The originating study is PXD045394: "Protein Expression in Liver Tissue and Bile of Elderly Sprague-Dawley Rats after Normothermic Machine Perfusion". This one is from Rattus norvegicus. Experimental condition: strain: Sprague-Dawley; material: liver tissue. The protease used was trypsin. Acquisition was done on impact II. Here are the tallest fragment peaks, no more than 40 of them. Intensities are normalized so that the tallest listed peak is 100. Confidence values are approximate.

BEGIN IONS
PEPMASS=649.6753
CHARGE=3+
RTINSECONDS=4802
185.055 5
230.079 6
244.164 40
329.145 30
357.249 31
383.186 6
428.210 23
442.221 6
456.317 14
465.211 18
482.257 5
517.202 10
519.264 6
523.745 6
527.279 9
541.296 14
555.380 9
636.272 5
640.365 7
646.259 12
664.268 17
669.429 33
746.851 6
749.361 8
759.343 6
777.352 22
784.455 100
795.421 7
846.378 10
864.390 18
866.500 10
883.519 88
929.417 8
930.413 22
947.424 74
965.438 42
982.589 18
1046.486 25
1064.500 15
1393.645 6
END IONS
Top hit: ESYHFLSTVVDNVVLPK
Estimated confidence: 99%
Matched intensity: 84% | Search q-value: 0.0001 | Order not shown by the fragments: E1-H4, P16-K17
Assigned peaks:
ion	m/z
y2	244.164
internal-VDN	329.145
y3	357.249
internal-VVDN	428.210
y4	456.317
b4	517.202
b9-H2O++	523.745
y5	555.380
a5	636.272
b5-H2O	646.259
b5	664.268
y6	669.429
a6	749.361
b6-H2O	759.343
b6	777.352
y7	784.455
b7-H2O	846.378
b7	864.390
y8-NH3	866.500
y8	883.519
b8-H2O	947.424
b8	965.438
y9	982.589
b9-H2O	1046.486
b9	1064.500